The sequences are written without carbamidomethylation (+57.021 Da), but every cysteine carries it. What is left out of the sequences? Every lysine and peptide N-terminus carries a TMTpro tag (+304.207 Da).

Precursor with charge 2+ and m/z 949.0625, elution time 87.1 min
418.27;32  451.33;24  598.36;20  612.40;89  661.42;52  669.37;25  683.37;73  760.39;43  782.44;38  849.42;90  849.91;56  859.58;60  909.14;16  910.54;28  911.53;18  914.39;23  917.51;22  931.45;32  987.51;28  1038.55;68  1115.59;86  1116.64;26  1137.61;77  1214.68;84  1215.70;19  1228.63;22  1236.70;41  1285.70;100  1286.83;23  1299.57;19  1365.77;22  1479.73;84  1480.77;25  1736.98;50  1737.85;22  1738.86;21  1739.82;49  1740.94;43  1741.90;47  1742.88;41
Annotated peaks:
y5: 612.40
y6: 683.37
y7: 782.44
y8: 910.54
y9: 1038.55
y10: 1137.61
y11: 1236.70
y12: 1365.77
y13: 1479.73
b1: 418.27
b3: 661.42
b4: 760.39
b5: 859.58
b6: 987.51
b7: 1115.59
b8: 1214.68
b9: 1285.70
y8 isotope: 911.53
b7 isotope: 1116.64
b8 isotope: 1215.70
b9 isotope: 1286.83
y13 isotope: 1480.77
Peptide: LNEVVQQVAPVLQR (prob. 0.99)
Elemental formula: C78[13C]7H146N22[15N]2O24
Calculated monoisotopic mass: 1896.1117 Da
Precursor error: -0.7 ppm
Cleavages seen: 9 of 13
Precursor neutral mass: 1896.110 Da
Order not shown by the fragments: P10-R14

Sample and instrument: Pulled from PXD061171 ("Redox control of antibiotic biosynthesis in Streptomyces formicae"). The sample was obtained from Streptomyces formicae. Enzymatic digestion was performed using trypsin. Mass spectrometer Orbitrap Eclipse, fragmentation CID. MS2 resolution: low (0.5 m/z tolerance).